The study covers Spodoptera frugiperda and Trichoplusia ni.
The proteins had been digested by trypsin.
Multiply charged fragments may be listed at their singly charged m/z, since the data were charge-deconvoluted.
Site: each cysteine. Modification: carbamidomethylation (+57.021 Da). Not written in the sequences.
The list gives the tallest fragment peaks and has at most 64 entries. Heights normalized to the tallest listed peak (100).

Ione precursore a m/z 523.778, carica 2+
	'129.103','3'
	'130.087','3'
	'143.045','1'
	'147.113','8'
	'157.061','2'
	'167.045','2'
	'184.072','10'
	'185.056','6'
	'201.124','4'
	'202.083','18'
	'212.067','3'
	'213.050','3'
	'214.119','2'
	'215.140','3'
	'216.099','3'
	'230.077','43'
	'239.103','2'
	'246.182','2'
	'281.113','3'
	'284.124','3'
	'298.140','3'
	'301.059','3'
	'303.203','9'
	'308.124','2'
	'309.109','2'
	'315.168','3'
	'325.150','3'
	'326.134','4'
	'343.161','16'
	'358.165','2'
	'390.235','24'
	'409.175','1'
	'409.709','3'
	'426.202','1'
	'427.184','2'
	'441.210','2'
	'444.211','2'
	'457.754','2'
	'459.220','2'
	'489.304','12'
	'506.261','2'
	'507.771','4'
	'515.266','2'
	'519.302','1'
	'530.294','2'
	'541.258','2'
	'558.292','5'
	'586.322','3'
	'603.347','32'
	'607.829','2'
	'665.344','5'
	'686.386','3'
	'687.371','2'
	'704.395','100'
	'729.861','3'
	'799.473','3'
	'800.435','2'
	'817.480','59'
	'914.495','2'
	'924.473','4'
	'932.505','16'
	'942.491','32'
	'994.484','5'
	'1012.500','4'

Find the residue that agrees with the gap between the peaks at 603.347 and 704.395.
Delta = 101.048; match: threonine (T) (residue mass 101.048).

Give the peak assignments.
147.113 is y1 | 246.182 is y2 | 303.203 is y3 | 390.235 is y4 | 489.304 is y5 | 603.347 is y6 | 704.395 is y7 | 817.480 is y8 | 932.505 is y9 | 230.077 is b2 | 343.161 is b3 | 444.211 is b4 | 129.103 is y1-H2O | 130.087 is y1-NH3 | 586.322 is y6-NH3 | 686.386 is y7-H2O | 687.371 is y7-NH3 | 799.473 is y8-H2O | 914.495 is y9-H2O | 457.754 is y9-H2O^2 | 212.067 is b2-H2O | 213.050 is b2-NH3 | 325.150 is b3-H2O | 326.134 is b3-NH3 | 426.202 is b4-H2O | 427.184 is b4-NH3 | 202.083 is a2 | 315.168 is a3 | 515.266 is precursor-NH3^2 | 214.119 is internal-NV | 215.140 is internal-LT | 216.099 is internal-TN

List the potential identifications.
* NDLTNVSGVK (prob. 99%)

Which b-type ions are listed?
b2, b3 and b4.